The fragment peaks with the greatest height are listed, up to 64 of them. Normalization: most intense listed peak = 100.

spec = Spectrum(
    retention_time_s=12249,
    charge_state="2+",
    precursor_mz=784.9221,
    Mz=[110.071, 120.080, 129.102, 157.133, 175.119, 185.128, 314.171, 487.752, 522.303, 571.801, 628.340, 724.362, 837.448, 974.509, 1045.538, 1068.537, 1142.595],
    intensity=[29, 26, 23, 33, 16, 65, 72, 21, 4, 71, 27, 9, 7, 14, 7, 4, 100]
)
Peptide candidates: {"ALELPAHLSDLFSR": "very high"}
Modifications: none
Chemical formula: C71H113N19O21
Calculated mass: 1567.8358 Da
Bonds covered: 9 of 13
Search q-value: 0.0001
Source protein: Threonine synthase (thrC, Q88MU7)
Position in protein: 428-441
Stretches of unproven order: A1-L2, S9-D10, L11-S13
Peaks accounted for: 1142.595 = y10, 314.171 = b3, 571.801 = y10^2, 185.128 = b2, 157.133 = a2, 110.071 = H immonium, 628.340 = y11^2, 120.080 = F immonium, 487.752 = y8^2, 175.119 = y1, 974.509 = y8, 724.362 = y6, 1045.538 = y9, 837.448 = y7, 522.303 = y4

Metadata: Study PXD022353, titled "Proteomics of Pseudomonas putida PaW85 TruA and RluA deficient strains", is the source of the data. The material is from Pseudomonas putida KT2440. Recorded for this sample: strain: PaW85 (KT2440 isogenic); material: whole cells; genotype: rluA deletion; medium: M9 glucose + casamino acids; time: mid-log phase. Peptides were generated by digestion with trypsin. Instrument for these spectra: LTQ Orbitrap XL.